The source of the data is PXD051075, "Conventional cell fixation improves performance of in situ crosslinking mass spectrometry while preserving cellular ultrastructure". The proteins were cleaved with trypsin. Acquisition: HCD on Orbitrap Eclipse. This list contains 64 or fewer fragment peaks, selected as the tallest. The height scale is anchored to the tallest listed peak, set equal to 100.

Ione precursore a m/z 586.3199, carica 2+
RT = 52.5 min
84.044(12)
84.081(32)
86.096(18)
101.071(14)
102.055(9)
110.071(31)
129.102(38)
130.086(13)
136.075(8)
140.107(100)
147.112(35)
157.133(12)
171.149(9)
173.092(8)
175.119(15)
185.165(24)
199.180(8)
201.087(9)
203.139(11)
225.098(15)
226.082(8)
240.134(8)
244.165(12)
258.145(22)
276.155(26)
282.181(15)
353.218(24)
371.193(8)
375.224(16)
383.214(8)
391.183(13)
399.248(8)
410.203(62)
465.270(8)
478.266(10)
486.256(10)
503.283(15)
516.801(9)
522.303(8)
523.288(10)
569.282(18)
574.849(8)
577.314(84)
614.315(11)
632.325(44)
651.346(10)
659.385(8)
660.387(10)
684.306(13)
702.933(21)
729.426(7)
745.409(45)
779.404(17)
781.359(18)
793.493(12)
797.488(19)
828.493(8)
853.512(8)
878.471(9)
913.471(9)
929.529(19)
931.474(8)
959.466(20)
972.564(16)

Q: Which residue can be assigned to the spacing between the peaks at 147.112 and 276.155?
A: A residue mass of 129.043, that of glutamate (E), matches the observed gap of 129.043.

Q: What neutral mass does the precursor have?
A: It comes to 1170.625 Da, via (m/z − 1.00728) × 2.

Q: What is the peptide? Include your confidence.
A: QNK(prop)LEQVEK (0.90)

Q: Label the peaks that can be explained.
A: 577.31: p-H2O^2+ | 410.20: b3-NH3 | 745.41: y6 | 632.33: y5 | 129.10: y1-H2O | 147.11: y1 | 84.08: immonium K-NH3 | 276.16: y2 | 258.15: y2-H2O | 929.53: y7 | 86.10: immonium L/I | 779.40: b6-H2O | 375.22: y3 | 503.28: y4 | 225.10: b2-H2O | 101.07: a1 | 130.09: y1-NH3 | 84.04: immonium E-H2O | 614.32: y5-H2O | 651.35: b5-H2O | 523.29: b4-NH3 | 486.26: y4-NH3 | 102.06: immonium E | 878.47: b7-H2O | 522.30: b4-H2O | 465.27: y7^2+ | 226.08: b2-NH3 | 371.19: int LEQ

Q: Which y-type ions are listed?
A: y1, y2, y3, y4, y5, y6 and y7.

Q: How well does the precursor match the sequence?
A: The m/z should be 586.3195 in theory, so the error is +0.7 ppm.

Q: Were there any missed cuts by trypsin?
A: Missed sites: 0.

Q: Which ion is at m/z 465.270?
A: m/z 465.270 represents y7^2+, namely the last 7 residues (KLEQVEK), charge 2+.